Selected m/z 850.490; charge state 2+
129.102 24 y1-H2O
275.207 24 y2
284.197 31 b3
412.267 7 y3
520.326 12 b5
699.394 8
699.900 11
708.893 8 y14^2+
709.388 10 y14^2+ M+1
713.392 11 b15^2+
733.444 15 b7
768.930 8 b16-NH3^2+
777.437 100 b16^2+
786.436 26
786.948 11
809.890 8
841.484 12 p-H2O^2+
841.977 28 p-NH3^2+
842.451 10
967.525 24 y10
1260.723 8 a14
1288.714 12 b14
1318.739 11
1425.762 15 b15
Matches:
#1 GLIVHGRPSGGISGHKK, high
Chemical formula: C74H126N26O20; Theoretical neutral mass: 1698.9642 Da; Explained intensity: 80%; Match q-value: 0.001; Source protein: Malic enzyme NAD-binding domain-containing protein (DPMN_050874, A0A9D4CIQ5); Location: 22-38; Residues the ladder does not order: G1-I3, V4-H5, G6-R7, P8-G14

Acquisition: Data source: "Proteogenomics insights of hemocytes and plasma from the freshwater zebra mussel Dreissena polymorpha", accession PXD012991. The material is from Dreissena polymorpha. The proteins were cleaved with trypsin. Instrument of acquisition: Q Exactive.